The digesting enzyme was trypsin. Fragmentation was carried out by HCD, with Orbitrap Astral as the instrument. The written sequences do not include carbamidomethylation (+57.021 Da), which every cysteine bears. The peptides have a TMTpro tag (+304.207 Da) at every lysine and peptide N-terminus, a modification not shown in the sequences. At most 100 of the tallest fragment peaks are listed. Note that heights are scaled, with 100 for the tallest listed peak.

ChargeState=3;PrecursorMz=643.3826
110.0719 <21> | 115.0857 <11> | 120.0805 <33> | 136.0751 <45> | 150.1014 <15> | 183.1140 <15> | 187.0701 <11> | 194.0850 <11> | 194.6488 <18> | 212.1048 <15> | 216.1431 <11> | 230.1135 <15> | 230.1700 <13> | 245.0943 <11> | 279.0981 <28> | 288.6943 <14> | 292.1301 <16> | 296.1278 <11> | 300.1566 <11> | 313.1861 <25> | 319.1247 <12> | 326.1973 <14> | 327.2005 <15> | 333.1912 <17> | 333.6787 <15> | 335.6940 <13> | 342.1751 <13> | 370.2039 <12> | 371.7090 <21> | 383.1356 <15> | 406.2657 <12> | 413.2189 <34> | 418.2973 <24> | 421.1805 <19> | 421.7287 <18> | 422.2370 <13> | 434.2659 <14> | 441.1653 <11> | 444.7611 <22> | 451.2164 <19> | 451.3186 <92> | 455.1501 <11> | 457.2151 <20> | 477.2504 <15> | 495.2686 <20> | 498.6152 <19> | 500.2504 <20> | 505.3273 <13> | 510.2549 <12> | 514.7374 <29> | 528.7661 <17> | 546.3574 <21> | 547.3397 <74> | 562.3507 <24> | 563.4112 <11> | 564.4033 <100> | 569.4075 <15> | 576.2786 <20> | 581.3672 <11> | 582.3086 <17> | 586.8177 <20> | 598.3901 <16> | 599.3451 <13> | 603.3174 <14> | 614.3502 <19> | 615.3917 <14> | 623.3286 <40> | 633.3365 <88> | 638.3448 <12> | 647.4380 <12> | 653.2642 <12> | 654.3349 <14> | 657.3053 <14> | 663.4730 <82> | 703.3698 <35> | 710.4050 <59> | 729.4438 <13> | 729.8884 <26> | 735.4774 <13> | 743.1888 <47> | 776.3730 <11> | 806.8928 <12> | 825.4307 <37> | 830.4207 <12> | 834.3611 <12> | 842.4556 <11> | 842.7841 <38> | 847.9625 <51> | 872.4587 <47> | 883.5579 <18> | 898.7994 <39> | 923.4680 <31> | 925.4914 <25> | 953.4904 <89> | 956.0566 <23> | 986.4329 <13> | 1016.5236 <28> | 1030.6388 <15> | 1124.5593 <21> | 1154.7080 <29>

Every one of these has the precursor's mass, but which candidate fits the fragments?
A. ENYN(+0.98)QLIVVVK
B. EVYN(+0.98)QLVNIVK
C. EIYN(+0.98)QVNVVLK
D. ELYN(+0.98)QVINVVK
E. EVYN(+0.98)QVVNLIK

C fits best.

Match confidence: very high
Fragment ions: 451.3186 = y1 | 564.4033 = y2 | 663.4730 = y3 | 547.3397 = b2 | 710.4050 = b3 | 825.4307 = b4 | 953.4904 = b5 | 406.2657 = a1 | 925.4914 = a5 | 313.1861 = internal-VNV | 342.1751 = internal-QVN | 136.0751 = imm Y